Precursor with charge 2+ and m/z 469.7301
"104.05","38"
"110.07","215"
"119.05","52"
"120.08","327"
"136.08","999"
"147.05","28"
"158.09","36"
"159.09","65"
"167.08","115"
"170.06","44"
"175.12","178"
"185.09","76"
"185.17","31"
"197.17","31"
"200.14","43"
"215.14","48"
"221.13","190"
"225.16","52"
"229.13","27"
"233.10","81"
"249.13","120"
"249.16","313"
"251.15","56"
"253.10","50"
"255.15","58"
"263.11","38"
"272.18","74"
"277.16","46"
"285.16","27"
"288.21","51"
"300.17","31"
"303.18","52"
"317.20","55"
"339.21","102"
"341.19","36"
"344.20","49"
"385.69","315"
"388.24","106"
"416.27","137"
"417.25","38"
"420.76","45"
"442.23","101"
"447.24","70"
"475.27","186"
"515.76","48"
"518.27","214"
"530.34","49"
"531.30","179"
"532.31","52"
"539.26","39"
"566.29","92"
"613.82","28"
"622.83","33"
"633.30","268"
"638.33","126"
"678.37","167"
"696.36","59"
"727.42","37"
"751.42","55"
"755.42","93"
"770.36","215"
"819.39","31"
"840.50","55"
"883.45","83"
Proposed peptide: EMFDLQR 98%
PTMs: none
Molecular formula: C40H63N11O13S
Explained intensity: 18%
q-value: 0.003
Neutral mass: 937.446 Da
Stretches of unproven order: E1-M2
Peak annotations: 120.08 F immonium; 531.30 y4; 175.12 y1; 678.37 y5; 416.27 y3; 233.10 a2; 303.18 y2; 104.05 M immonium; 158.09 y1-NH3
Likely also present: YLTFLHDAGTNR, charge 3, m/z 469.91; its peaks: 277.16 b2; 447.24 y4; 518.27 y5; 633.30 y6; 770.36 y7; 883.45 y8

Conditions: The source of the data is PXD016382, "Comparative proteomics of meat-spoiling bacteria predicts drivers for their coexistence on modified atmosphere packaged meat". Sample details: material: bacterial cells; medium: meat simulation medium; time: exponential growth phase. Cleavage enzyme: trypsin. Precursors were fragmented using HCD; instrument: Q Exactive HF-X.